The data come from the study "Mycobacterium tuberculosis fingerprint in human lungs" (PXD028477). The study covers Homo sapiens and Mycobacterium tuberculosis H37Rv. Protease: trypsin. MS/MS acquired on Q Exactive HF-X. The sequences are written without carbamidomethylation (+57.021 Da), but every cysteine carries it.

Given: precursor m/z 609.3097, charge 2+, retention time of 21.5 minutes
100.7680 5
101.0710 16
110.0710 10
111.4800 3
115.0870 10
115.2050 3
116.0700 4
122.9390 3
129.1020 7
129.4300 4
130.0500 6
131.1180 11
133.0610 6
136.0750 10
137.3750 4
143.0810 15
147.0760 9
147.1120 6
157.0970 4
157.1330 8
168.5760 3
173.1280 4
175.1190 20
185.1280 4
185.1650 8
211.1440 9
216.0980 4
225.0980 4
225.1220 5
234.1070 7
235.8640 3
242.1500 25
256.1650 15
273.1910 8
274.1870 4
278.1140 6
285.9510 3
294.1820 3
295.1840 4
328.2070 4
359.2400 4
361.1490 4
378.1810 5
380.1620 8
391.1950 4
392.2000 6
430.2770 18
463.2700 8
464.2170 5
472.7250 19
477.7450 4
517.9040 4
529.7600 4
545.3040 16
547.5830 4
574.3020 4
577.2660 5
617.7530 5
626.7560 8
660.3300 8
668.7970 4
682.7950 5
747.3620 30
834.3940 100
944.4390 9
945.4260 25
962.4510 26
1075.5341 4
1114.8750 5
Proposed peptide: AALQSSDDAALR 0.99
Mods: none
Calculated mass: 1216.6048 Da
Error: +0.1 ppm
Source protein: DNA repair protein RecN (recN, P9WHI7)
Neutral mass: 1216.605 Da
Order not shown by the fragments: A10-L11
Annotated peaks: 834.3940: y8 | 747.3620: y7 | 962.4510: y9 | 945.4260: y9-NH3 | 242.1500: internal LQ | 175.1190: y1 | 472.7250: y9-H2O++ | 430.2770: y4 | 101.0710: Q immonium | 545.3040: y5 | 256.1650: b3 | 143.0810: b2 | 115.0870: a2 | 944.4390: y9-H2O | 660.3300: y6 | 157.1330: internal AL-CO | 359.2400: y3 | 185.1280: internal AL | 529.7600: y10-NH3++ | 1075.5341: y10 | 216.0980: internal QS